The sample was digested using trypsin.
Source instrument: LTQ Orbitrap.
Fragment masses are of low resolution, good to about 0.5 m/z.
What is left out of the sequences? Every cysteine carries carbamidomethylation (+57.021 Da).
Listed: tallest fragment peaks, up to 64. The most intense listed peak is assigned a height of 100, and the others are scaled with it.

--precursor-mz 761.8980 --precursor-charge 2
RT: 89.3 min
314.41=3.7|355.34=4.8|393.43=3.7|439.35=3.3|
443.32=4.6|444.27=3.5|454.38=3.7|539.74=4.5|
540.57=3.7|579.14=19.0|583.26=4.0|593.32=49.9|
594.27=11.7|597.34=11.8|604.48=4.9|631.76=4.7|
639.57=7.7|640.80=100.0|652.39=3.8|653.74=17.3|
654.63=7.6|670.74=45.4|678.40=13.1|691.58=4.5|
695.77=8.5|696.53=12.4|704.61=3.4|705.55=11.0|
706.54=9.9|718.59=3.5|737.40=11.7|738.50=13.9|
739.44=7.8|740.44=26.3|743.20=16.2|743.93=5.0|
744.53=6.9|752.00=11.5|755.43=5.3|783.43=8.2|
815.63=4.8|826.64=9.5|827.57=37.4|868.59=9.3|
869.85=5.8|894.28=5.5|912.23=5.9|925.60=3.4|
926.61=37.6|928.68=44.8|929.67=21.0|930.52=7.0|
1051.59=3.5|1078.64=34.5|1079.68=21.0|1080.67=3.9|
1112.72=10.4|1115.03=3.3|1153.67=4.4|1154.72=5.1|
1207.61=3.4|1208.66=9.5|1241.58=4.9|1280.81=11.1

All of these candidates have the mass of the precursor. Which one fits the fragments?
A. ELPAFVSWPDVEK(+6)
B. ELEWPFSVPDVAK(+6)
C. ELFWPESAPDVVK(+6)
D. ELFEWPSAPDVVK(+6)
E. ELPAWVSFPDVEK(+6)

Answer: E (ELPAWVSFPDVEK(+6)).

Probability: 99%
Annotated peaks: {"640.80": "y11(2+)", "593.32": "y5", "926.61": "y8", "827.57": "y7", "740.44": "y6", "678.40": "b6-H2O", "696.53": "b6", "597.34": "b5", "594.27": "y5 isotope", "1280.81": "y11", "1112.72": "y9", "783.43": "b7", "393.43": "b4-H2O"}